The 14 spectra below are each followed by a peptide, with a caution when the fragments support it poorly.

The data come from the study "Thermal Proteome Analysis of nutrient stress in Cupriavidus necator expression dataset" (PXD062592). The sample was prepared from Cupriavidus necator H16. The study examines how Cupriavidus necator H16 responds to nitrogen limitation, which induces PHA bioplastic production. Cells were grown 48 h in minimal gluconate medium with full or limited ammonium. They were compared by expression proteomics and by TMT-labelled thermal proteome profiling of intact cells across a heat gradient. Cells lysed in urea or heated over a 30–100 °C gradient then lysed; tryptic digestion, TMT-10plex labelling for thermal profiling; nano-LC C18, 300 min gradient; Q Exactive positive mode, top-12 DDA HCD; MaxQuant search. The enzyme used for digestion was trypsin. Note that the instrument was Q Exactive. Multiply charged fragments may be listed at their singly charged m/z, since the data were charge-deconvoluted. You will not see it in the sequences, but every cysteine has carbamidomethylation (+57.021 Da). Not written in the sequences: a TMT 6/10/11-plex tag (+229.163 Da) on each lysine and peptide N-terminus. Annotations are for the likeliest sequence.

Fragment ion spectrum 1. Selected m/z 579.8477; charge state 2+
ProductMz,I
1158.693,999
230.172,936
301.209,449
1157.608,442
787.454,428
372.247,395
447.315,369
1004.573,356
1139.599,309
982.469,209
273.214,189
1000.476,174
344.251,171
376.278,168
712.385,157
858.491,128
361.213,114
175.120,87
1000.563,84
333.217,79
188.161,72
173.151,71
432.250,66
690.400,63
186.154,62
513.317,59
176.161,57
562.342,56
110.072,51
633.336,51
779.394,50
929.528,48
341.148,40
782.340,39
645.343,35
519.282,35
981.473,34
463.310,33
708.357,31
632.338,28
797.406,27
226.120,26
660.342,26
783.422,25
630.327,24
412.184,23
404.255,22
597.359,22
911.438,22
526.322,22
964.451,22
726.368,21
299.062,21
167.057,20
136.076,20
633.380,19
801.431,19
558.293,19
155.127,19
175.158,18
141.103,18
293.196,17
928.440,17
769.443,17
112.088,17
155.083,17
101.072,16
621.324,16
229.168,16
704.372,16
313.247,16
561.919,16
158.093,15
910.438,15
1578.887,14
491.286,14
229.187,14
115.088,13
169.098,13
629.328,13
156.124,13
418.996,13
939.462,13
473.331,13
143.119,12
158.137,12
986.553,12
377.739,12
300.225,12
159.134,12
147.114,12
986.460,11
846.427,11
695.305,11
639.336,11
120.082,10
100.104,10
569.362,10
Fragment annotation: {"int APG": 226.120, "tag ion": 230.172, "a(1)": 273.214, "b(1)": 301.209, "int PGAD": 341.148, "a(2)": 344.251, "b(2)": 372.247, "y(1)": 376.278, "int PGADA": 412.184, "y(2)": 447.315, "b(4)": 526.322, "y(3)": 562.342, "a(5)": 569.362, "b(5)": 597.359, "y(4)": 633.380, "y(5)": 690.400, "b(6)": 712.385, "y(6)-H2O": 769.443, "b(7)": 783.422, "y(6)": 787.454, "y(7)": 858.491, "precursor": 1158.693}
Candidate peptides: {"AAPGADAK": "fairly high, 95%"}
Mods: only the fixed ones | Mass error: -0.1 ppm | Bond coverage: 7 of 7 | Source protein: Small ribosomal subunit protein uS3 (rpsC, Q0K625) | Protein positions: 255-262 | Protein's organism: Cupriavidus necator | Measured neutral mass: 1157.681 Da

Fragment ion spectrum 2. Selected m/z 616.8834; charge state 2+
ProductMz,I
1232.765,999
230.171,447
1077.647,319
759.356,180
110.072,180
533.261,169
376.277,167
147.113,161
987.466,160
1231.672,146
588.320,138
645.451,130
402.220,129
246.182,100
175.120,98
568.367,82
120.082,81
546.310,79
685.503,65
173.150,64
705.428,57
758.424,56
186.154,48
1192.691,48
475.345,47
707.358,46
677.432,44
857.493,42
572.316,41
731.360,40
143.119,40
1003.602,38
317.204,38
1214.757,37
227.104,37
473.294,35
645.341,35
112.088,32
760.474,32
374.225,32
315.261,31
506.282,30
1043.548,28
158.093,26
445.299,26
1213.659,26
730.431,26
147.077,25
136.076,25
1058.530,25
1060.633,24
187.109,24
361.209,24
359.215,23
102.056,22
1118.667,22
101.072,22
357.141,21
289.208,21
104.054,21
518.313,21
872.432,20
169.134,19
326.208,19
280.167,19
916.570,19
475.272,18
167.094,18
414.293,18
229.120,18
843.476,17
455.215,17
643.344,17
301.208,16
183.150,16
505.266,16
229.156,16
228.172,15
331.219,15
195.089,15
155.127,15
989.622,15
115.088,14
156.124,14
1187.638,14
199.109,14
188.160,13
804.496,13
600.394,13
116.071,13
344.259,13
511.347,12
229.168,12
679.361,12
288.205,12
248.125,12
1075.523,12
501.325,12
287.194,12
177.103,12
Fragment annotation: {"tag ion": 230.171, "a(1)": 289.208, "b(1)": 317.204, "b(2)": 374.225, "y(1)": 376.277, "a(3)": 445.299, "b(3)": 473.294, "y(2)": 475.345, "b(4)": 588.320, "b(5)": 645.341, "y(4)": 645.451, "a(6)": 730.431, "b(6)": 758.424, "y(5)": 760.474, "b(7)": 857.493, "y(7)": 916.570, "precursor": 1232.765}
Candidate peptides: {"SGVDGLVK": "fairly high, 90%"}
Mods: only the fixed ones | Mass error: -1.6 ppm | Bond coverage: 7 of 7 | Source protein: ABC transporter substrate-binding protein (ttg2, Q0JZ67) | Protein positions: 194-201 | Protein's organism: Cupriavidus necator | Measured neutral mass: 1231.752 Da

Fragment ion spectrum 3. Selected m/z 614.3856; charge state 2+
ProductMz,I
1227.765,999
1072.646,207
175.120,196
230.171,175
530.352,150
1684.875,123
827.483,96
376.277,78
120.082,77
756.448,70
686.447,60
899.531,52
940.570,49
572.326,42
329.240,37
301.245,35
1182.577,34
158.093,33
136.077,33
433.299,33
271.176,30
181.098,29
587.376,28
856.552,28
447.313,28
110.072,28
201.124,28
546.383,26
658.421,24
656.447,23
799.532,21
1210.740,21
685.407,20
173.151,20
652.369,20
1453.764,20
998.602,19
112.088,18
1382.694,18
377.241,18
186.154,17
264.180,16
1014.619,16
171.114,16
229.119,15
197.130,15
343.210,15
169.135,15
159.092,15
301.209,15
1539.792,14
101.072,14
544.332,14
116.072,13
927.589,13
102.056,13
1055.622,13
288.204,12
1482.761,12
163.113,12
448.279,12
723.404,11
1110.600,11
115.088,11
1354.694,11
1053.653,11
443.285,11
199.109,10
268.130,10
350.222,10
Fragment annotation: {"Imm-E": 102.056, "Imm-R-NH3": 112.088, "y(1)-NH3": 158.093, "y(1)": 175.120, "tag ion": 230.171, "y(2)-NH3": 271.176, "y(2)": 288.204, "a(1)": 301.245, "b(1)": 329.240, "b(2)": 443.285, "a(3)": 544.332, "b(3)": 572.326, "y(6)": 656.447, "b(4)": 685.407, "b(5)": 756.448, "b(6)": 827.483, "y(8)": 899.531, "b(7)": 940.570, "b(8)": 1053.653, "precursor": 1227.765}
Candidate peptides: {"VNELAALLR": "high, 98%"}
Mods: only the fixed ones | Mass error: +1.4 ppm | Bond coverage: 8 of 8 | Source protein: Acetate--CoA ligase (acs, Q0KB73) | Protein positions: 139-147 | Protein's organism: Cupriavidus necator | Measured neutral mass: 1226.757 Da

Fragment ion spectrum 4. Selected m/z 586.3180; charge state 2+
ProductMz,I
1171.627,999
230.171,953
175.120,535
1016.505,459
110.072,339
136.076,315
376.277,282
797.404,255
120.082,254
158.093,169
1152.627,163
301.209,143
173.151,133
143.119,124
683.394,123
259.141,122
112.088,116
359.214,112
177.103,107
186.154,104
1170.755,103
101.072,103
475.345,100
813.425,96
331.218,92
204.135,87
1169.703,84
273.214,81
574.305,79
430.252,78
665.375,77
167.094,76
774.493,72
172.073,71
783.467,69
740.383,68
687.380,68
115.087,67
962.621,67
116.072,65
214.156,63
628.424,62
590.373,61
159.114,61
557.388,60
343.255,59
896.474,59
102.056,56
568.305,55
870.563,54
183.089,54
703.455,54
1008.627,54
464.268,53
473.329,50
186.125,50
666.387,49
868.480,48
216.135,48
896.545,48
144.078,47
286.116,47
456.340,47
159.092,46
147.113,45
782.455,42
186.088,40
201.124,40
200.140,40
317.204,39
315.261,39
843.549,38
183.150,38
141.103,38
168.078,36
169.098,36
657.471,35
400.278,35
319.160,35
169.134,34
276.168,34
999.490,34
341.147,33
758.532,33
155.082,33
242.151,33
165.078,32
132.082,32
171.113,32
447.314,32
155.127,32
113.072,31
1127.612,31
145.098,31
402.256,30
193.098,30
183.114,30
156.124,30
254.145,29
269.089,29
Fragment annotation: {"Imm-E": 102.056, "Imm-R-NH3": 112.088, "Imm-F": 120.082, "Imm-Y": 136.076, "y(1)-NH3": 158.093, "y(1)": 175.120, "tag ion": 230.171, "y(2)-NH3": 259.141, "y(2)": 276.168, "a(1)": 331.218, "b(1)": 359.214, "a(2)": 402.256, "b(2)": 430.252, "b(4)": 740.383, "b(5)": 797.404, "y(7)": 813.425, "a(6)": 868.480, "b(6)": 896.474, "precursor": 1171.627}
Candidate peptides: {"EAFYGVTR": "medium, 80%"}
Measured neutral mass: 1170.621 Da

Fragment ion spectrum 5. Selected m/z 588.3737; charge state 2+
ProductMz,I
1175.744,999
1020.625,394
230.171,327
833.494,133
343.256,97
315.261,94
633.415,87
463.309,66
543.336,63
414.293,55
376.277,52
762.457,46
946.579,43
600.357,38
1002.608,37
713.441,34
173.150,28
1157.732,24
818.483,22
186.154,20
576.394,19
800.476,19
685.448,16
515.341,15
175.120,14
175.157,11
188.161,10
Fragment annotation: {"tag ion": 230.171, "a(1)": 315.261, "b(1)": 343.256, "y(1)": 376.277, "b(2)": 414.293, "y(2)": 463.309, "a(3)": 515.341, "b(3)": 543.336, "y(3)": 576.394, "b(4)": 600.357, "y(4)": 633.415, "a(5)": 685.448, "b(5)": 713.441, "y(5)": 762.457, "b(6)": 800.476, "y(6)": 833.494, "precursor": 1175.744}
Candidate peptides: {"IAEGLSK": "fairly high, 95%"}
Mods: only the fixed ones | Mass error: +0.1 ppm | Bond coverage: 6 of 6 | Source protein: DNA starvation/stationary phase protection protein (H16_A3108, Q0K738) | Protein positions: 21-27 | Protein's organism: Cupriavidus necator | Measured neutral mass: 1174.733 Da

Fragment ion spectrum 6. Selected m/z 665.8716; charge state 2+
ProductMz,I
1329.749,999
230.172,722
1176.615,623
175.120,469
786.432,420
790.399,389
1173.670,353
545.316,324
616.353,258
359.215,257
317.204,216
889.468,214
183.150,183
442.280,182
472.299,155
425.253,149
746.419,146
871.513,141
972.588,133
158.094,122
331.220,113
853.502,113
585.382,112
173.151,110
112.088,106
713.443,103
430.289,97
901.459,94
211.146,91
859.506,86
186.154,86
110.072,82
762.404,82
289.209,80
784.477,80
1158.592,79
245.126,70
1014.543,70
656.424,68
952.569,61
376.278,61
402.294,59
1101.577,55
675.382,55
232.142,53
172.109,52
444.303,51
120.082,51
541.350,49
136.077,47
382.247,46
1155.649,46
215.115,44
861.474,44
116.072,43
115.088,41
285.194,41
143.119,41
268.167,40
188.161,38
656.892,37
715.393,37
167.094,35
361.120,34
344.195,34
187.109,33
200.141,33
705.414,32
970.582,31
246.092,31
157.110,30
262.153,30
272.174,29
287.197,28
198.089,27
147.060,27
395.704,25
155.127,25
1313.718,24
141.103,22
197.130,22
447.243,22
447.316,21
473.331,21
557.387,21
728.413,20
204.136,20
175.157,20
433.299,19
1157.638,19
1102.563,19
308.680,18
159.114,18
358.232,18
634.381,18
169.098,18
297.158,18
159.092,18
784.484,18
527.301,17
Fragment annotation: -
Candidate peptides: no peptide assigned
Measured neutral mass: 1329.729 Da

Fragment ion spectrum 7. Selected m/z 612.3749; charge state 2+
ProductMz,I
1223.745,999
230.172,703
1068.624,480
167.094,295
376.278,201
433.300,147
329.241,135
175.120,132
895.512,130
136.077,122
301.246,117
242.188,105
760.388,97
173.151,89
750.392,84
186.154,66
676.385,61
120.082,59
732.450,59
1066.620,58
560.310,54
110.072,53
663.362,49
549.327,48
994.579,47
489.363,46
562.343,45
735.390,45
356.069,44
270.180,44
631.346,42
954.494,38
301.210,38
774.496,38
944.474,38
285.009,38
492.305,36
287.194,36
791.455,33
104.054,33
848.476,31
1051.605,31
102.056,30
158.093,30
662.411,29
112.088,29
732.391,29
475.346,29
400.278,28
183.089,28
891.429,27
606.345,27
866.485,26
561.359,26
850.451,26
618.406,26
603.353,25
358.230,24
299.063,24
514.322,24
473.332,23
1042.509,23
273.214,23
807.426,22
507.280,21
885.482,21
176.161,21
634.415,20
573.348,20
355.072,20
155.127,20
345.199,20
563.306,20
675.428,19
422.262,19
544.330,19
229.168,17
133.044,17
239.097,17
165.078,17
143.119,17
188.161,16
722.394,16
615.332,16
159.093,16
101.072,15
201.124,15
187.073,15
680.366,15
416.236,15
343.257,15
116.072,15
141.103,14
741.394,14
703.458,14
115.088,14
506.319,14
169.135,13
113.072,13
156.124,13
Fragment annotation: {"Imm-E": 102.056, "Imm-Y": 136.077, "tag ion": 230.172, "a(1)": 301.246, "b(1)": 329.241, "y(1)": 376.278, "y(2)": 433.300, "b(2)": 492.305, "y(3)-H2O": 544.330, "b(3)": 549.327, "y(3)": 562.343, "a(4)": 634.415, "b(4)": 662.411, "y(4)": 675.428, "y(5)": 732.450, "b(5)": 791.455, "b(6)": 848.476, "y(6)": 895.512, "precursor": 1223.745}
Candidate peptides: {"VYGLEGK": "fairly high, 90%"}
Mods: only the fixed ones | Mass error: +2.1 ppm | Bond coverage: 6 of 6 | Source protein: Isoleucine--tRNA ligase (ileS, Q0K7A0) | Protein positions: 292-298 | Protein's organism: Cupriavidus necator | Measured neutral mass: 1222.735 Da

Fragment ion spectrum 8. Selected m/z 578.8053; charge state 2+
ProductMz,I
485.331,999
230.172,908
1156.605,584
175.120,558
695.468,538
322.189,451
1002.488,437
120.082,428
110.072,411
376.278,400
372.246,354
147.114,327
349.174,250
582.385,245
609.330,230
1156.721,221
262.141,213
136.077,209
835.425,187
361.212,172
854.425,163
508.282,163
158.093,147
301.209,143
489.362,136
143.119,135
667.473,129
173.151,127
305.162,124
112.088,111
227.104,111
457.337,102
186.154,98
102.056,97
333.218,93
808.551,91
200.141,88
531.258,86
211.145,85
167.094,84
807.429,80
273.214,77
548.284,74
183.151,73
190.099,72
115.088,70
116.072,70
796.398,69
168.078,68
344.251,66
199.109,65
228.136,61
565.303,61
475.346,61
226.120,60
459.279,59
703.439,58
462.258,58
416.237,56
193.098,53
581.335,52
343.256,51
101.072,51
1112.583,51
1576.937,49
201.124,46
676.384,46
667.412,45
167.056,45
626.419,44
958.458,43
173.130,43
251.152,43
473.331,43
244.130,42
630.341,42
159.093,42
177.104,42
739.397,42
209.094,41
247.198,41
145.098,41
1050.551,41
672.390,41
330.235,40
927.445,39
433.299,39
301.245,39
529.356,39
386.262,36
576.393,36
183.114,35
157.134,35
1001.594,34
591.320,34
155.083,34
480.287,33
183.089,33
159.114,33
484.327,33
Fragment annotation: {"Imm-E": 102.056, "Imm-R-NH3": 112.088, "Imm-F": 120.082, "y(1)-NH3": 158.093, "y(1)": 175.120, "tag ion": 230.172, "y(2)-NH3": 305.162, "y(2)": 322.189, "a(1)": 333.218, "b(1)": 361.212, "a(2)": 480.287, "b(2)": 508.282, "y(4)-NH3": 531.258, "y(4)": 548.284, "a(3)": 581.335, "b(3)-H2O": 591.320, "b(3)": 609.330, "y(6)": 796.398, "a(5)": 807.429, "b(5)": 835.425, "precursor": 1156.605}
Candidate peptides: {"MFTPEFR": "very low, 35%"}
Measured neutral mass: 1155.596 Da

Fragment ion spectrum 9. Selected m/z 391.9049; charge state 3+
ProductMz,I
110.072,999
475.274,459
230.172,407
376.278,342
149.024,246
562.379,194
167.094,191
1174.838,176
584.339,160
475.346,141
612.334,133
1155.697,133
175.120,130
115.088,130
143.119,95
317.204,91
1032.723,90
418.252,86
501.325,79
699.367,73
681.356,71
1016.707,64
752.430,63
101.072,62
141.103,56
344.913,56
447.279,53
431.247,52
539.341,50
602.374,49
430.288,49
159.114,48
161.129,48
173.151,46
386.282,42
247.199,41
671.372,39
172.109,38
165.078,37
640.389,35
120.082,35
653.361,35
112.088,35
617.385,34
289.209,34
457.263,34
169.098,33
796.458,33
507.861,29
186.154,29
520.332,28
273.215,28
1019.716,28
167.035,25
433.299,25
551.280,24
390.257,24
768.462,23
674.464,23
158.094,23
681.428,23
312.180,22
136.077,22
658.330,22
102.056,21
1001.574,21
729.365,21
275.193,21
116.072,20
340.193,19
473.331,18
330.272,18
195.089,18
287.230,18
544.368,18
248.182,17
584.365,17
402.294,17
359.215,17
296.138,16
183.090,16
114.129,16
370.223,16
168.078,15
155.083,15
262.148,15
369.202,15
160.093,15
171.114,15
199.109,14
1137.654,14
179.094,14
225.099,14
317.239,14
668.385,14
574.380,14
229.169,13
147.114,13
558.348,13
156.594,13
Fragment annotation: {"Imm-H": 110.072, "int GH-CO": 167.094, "int GH": 195.089, "int HS": 225.099, "tag ion": 230.172, "a(1)": 289.209, "int TGH": 296.138, "b(1)": 317.204, "y(5)-NH3++": 370.223, "y(1)": 376.278, "a(2)": 390.257, "b(2)": 418.252, "a(3)": 447.279, "b(3)-H2O": 457.263, "b(3)": 475.274, "y(2)": 475.346, "y(3)-H2O": 544.368, "y(3)": 562.379, "a(4)": 584.339, "b(4)": 612.334, "a(5)": 671.372, "b(5)-H2O": 681.356, "y(4)-H2O": 681.428, "b(5)": 699.367}
Candidate peptides: {"STGHSVK": "fairly high, 90%"}
Mods: only the fixed ones | Mass error: +0.8 ppm | Bond coverage: 6 of 6 | Source protein: Hydrogenase (PHG065, Q7WXQ3) | Protein positions: 415-421 | Protein's organism: Cupriavidus necator | Measured neutral mass: 1172.693 Da

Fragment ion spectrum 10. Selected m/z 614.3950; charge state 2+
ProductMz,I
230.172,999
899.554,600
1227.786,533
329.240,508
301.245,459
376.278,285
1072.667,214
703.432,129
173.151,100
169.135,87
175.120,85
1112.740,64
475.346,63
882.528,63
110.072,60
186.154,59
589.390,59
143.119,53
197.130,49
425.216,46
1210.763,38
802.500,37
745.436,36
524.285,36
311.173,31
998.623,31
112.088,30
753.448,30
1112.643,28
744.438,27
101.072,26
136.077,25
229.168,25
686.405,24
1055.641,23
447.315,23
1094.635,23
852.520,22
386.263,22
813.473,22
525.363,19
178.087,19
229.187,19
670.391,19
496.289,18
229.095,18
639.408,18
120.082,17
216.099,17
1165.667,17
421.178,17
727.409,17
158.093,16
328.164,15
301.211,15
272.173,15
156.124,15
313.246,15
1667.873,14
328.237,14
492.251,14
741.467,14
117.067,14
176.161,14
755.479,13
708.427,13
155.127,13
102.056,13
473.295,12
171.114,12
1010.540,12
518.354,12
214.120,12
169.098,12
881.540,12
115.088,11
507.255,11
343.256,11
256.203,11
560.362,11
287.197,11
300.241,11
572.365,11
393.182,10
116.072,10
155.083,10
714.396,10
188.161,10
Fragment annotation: {"int PV-CO": 169.135, "int PV": 197.130, "int VN": 214.120, "int NN": 229.095, "tag ion": 230.172, "a(1)": 301.245, "int PVN": 311.173, "int VNN": 328.164, "b(1)": 329.240, "y(1)": 376.278, "int PVNN": 425.216, "y(2)": 475.346, "int PVNNV": 524.285, "b(3)": 525.363, "y(3)-NH3": 572.365, "y(3)": 589.390, "b(4)": 639.408, "y(4)-NH3": 686.405, "y(4)": 703.432, "b(5)": 753.448, "y(5)": 802.500, "b(6)": 852.520, "y(6)-NH3": 882.528, "y(6)": 899.554, "precursor": 1227.786}
Candidate peptides: {"VPVNNVK": "fairly high, 95%"}
Mods: only the fixed ones | Mass error: +0.2 ppm | Bond coverage: 6 of 6 | Source protein: Probable extra-cytoplasmic solute receptor (H16_B0202, Q0K4S1) | Protein positions: 146-152 | Protein's organism: Cupriavidus necator | Measured neutral mass: 1226.775 Da

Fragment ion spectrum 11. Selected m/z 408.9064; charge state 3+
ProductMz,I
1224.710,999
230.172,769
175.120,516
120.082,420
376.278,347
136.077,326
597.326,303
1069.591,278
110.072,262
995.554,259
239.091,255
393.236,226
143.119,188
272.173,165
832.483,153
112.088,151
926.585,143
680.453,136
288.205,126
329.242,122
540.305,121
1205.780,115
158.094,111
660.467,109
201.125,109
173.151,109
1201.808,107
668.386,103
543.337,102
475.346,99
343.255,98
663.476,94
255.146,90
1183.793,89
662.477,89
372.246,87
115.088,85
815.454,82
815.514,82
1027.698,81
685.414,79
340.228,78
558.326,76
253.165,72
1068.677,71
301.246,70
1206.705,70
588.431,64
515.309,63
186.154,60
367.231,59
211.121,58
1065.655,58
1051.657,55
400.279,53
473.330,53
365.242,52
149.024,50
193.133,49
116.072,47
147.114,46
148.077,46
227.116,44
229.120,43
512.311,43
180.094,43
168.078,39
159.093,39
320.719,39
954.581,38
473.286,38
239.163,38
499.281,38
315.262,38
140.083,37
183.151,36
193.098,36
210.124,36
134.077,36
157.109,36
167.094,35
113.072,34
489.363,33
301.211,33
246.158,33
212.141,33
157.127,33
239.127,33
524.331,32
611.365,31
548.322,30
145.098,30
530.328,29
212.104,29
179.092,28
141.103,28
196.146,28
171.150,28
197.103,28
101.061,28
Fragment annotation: {"Imm-R-NH3": 112.088, "Imm-F": 120.082, "Imm-Y": 136.077, "y(1)-H2O": 157.109, "y(1)-NH3": 158.094, "y(1)": 175.120, "tag ion": 230.172, "y(2)-NH3": 255.146, "y(2)": 272.173, "a(1)": 365.242, "b(1)": 393.236, "a(2)": 512.311, "y(4)": 515.309, "b(2)": 540.305, "b(3)": 597.326, "y(5)-NH3": 611.365, "y(6)-NH3": 668.386, "y(6)": 685.414, "y(7)-NH3": 815.454, "y(7)": 832.483, "precursor": 1224.710}
Candidate peptides: {"YFGISRPR": "fairly high, 90%"}
Mods: only the fixed ones | Mass error: -0.3 ppm | Bond coverage: 6 of 7 | Source protein: 4-hydroxythreonine-4-phosphate dehydrogenase (pdxA, Q0KEA8) | Protein positions: 208-215 | Protein's organism: Cupriavidus necator | Measured neutral mass: 1223.697 Da

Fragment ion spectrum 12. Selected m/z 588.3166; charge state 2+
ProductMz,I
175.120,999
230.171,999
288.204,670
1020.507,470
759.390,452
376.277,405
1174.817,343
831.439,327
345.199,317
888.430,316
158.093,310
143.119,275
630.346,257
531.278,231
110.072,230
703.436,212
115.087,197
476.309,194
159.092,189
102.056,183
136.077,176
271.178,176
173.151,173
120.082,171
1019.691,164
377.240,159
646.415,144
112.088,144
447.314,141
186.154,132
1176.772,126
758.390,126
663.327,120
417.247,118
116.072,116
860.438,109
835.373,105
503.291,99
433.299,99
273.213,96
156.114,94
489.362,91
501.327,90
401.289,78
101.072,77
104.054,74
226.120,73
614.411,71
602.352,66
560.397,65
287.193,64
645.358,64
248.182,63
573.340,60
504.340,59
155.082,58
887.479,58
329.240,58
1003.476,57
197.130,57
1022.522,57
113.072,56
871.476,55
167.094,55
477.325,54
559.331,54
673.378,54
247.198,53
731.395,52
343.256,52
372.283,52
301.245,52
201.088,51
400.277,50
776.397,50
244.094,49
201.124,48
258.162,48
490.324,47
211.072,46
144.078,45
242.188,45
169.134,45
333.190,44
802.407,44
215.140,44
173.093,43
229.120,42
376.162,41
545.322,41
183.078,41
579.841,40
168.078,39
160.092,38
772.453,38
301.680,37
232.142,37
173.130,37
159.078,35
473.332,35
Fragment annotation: {"Imm-E": 102.056, "Imm-R-NH3": 112.088, "y(1)-NH3": 158.093, "Imm-W": 159.092, "y(1)": 175.120, "tag ion": 230.171, "y(2)-NH3": 271.178, "y(2)": 288.204, "b(1)": 345.199, "y(3)": 417.247, "b(2)": 531.278, "a(3)": 602.352, "b(3)": 630.346, "y(5)": 645.358, "a(4)": 731.395, "b(4)": 759.390, "y(6)": 831.439, "a(5)": 860.438, "b(5)": 888.430}
Candidate peptides: {"DWVEELR": "medium, 65%"}
Measured neutral mass: 1174.619 Da

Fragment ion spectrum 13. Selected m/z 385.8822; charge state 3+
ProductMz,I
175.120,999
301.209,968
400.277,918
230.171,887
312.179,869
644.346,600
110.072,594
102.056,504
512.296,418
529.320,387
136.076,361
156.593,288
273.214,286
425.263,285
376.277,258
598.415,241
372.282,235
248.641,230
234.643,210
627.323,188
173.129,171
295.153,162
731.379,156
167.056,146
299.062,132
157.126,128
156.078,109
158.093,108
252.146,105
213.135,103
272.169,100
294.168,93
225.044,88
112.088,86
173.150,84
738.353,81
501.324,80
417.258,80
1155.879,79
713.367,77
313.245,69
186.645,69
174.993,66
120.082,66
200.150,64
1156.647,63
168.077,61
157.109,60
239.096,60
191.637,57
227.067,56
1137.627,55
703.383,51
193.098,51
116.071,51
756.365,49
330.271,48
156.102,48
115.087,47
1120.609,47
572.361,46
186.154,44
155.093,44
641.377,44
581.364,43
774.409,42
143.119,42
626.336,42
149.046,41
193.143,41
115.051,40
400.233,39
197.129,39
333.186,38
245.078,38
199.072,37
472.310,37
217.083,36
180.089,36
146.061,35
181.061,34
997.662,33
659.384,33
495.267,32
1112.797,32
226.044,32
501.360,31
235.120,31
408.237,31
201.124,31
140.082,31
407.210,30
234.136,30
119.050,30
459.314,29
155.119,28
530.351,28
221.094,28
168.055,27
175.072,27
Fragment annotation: {"Imm-E": 102.056, "Imm-H": 110.072, "Imm-R-NH3": 112.088, "y(2)++": 156.593, "y(1)-H2O": 157.109, "y(1)-NH3": 158.093, "int SL-CO": 173.129, "y(1)": 175.120, "int SL": 201.124, "y(3)++": 213.135, "int ED-CO": 217.083, "int ED-H2O": 227.067, "tag ion": 230.171, "int ED": 245.078, "a(1)": 273.214, "y(2)-H2O": 294.168, "y(2)-NH3": 295.153, "b(1)": 301.209, "y(2)": 312.179, "a(2)": 372.282, "b(2)": 400.277, "y(3)-NH3": 408.237, "y(3)": 425.263, "y(4)-NH3": 495.267, "a(3)": 501.324, "y(4)": 512.296, "b(3)": 529.320, "b(4)-H2O": 626.336, "y(5)": 627.323, "b(4)": 644.346, "a(5)": 703.383, "b(5)-H2O": 713.367, "b(5)": 731.379, "y(6)-H2O": 738.353, "y(6)": 756.365}
Candidate peptides: {"AVEDSLHR": "high, 98%"}
Mods: only the fixed ones | Mass error: +0.1 ppm | Bond coverage: 7 of 7 | Source protein: Aldo/keto reductase (H16_B2508, Q0JY84) | Protein positions: 105-112 | Protein's organism: Cupriavidus necator | Measured neutral mass: 1154.625 Da

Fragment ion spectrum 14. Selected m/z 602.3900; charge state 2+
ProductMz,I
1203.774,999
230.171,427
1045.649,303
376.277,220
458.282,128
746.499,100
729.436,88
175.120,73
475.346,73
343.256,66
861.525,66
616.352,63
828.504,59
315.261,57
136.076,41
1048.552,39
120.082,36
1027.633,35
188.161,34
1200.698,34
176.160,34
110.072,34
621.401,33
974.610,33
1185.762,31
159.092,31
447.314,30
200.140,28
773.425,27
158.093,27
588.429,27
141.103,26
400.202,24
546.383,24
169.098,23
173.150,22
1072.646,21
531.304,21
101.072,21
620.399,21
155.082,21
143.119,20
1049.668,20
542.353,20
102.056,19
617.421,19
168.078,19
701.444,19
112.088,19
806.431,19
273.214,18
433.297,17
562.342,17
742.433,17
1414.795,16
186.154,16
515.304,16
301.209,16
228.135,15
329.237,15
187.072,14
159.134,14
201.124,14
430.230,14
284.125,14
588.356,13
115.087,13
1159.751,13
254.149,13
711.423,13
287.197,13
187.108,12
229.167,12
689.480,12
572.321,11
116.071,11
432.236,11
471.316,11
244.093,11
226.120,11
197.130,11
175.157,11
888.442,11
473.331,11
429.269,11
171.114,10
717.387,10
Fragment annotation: {"tag ion": 230.171, "a(1)": 315.261, "b(1)": 343.256, "y(1)": 376.277, "b(2)": 458.282, "y(2)": 475.346, "b(3)": 515.304, "a(4)": 588.356, "y(3)": 588.429, "b(4)": 616.352, "y(4)": 689.480, "a(5)": 701.444, "b(5)-H2O": 711.423, "b(5)": 729.436, "y(5)": 746.499, "b(6)": 828.504, "y(6)": 861.525, "precursor": 1203.774}
Candidate peptides: {"LDGTLVK": "fairly high, 95%"}
Mods: only the fixed ones | Mass error: +1.2 ppm | Bond coverage: 6 of 6 | Measured neutral mass: 1202.765 Da